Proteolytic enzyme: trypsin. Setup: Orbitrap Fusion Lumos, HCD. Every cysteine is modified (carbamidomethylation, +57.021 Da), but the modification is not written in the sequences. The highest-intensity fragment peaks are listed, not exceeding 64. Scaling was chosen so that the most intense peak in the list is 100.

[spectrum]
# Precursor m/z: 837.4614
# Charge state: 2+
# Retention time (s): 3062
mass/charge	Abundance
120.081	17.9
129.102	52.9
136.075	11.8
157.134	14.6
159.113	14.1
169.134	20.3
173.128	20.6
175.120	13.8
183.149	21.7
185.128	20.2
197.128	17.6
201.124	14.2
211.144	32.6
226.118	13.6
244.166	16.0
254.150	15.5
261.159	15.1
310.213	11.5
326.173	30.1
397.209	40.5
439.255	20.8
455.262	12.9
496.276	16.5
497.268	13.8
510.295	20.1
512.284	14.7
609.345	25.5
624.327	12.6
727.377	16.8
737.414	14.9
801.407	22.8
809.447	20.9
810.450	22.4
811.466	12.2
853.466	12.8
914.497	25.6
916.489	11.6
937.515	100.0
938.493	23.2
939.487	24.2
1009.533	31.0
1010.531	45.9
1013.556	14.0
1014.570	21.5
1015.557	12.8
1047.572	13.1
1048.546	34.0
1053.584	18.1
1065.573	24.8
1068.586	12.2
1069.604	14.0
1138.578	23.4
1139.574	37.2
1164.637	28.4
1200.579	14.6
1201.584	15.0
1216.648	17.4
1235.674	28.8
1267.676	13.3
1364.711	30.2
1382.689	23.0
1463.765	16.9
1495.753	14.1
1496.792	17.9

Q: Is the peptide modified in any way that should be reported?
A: None.

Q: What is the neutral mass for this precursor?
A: 1672.908 Da, i.e. (m/z − 1.00728) × 2.

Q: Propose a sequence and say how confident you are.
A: LPVEAVQPLSQAFFK [90%]

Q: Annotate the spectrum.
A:
937.515	y8
129.102	y1-H2O
397.209	int. PVEA
1048.546	y9-NH3
211.144	b2
1364.711	y12
326.173	int. PVE
1235.674	y11
1164.637	y10
609.345	y11-H2O^2
1065.573	y9
183.149	a2
439.255	b4
510.295	b5
120.081	imm. F
1216.648	b12-NH3
727.377	y6
496.276	int. PVEAV
737.414	b7
512.284	y4
497.268	int. PLSQA
1047.572	y9-H2O
310.213	b3

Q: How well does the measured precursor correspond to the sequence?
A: The expected m/z is 837.4667, making the error -6.3 ppm.

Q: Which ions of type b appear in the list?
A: b2, b3, b4, b5 and b7.

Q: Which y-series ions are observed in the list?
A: y4, y6, y8, y9, y10, y11 and y12.